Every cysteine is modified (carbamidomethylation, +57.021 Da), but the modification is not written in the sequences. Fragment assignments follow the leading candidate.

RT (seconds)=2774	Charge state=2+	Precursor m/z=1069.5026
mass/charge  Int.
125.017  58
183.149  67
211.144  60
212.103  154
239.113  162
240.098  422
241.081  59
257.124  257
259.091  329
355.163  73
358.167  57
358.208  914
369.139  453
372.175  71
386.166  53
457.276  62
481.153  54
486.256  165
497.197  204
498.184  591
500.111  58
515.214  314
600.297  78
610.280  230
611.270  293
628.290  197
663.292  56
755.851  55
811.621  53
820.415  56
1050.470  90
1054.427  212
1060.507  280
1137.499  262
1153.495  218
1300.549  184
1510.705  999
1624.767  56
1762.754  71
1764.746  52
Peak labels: 358.21 y3 +PNK | 457.28 y4 +V | 1050.47 y9 | 1137.50 y10 +S | 1300.55 y11 +Y | 1510.71 y13 +PI | 755.85 y13 2+ | 257.12 b2 +QQ | 386.17 b3 +E | 515.21 b4 +E | 628.29 b5 +L | 239.11 b2-H2O | 240.10 b2-NH3 | 369.14 b3-NH3 | 497.20 b4-H2O | 498.18 b4-NH3 | 610.28 b5-H2O | 611.27 b5-NH3 | 820.42 b7-H2O | 1762.75 b15-H2O | 358.17 a3 | 600.30 a5 | 1060.51 precursor-H2O 2+ | 183.15 LP-CO internal | 211.14 LP internal | 212.10 PN internal | 241.08 EE-H2O internal | 259.09 EE internal | 372.18 EEL internal | 663.29 PIYSSD internal
Candidates, best first:
  QQEELPIYSSDFEDVPNK, probability 99%
Modified residues: none
Chemical formula: C94H140N22O35
Theoretical neutral mass: 2136.9851 Da

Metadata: The sample under study is from Homo sapiens. Recorded for this sample: strain: HEK293T; medium: DMEM with 10% fetal calf serum and 2 mM glutamine; method: Q Exactive, HCD, label-free. Cleaved with trypsin. Fragmentation type: HCD.